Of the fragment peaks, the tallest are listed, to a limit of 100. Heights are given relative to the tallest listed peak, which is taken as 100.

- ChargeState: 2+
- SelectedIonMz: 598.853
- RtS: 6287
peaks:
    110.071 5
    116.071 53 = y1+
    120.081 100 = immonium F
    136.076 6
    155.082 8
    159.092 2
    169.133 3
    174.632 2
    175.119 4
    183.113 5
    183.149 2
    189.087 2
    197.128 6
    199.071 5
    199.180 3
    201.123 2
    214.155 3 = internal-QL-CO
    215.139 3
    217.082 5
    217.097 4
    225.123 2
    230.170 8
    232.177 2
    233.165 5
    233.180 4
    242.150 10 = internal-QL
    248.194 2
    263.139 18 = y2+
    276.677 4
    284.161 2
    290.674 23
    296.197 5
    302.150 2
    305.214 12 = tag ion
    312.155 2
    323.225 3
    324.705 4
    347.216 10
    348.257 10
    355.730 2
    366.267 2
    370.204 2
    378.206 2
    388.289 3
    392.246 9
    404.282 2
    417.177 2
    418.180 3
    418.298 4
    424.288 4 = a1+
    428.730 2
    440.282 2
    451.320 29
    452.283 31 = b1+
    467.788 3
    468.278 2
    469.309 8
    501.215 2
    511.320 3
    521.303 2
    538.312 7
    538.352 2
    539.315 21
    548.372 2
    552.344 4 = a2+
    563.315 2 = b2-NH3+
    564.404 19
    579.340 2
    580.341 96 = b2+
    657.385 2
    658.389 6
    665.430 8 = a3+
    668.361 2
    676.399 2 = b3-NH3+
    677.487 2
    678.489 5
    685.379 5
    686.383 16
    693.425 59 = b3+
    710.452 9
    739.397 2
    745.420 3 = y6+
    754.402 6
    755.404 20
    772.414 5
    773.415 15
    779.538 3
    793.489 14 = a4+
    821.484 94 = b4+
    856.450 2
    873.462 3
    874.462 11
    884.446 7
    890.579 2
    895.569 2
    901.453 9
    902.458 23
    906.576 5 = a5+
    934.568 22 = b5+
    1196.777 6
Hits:
1. (tmtpro)-FQLQLFP (95%)
Mods: a TMTpro tag on the N-terminus
Formula: C53[13C]7H90N10[15N]2O13
Theoretical neutral mass: 1195.6926 Da
Explained intensity: 54%
Cleavages seen: 6 of 6
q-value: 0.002
Precursor neutral mass: 1195.691 Da

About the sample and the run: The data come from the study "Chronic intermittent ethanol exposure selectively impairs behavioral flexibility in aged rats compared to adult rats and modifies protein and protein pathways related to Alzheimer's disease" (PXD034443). The material is from Rattus norvegicus. The sample: material: hippocampus; time: young adult (8 weeks old at start); tmt mix: ethanol gavage and water gavage rats; fraction: 19. Peptides were generated by digestion with trypsin. Run on Q Exactive HF.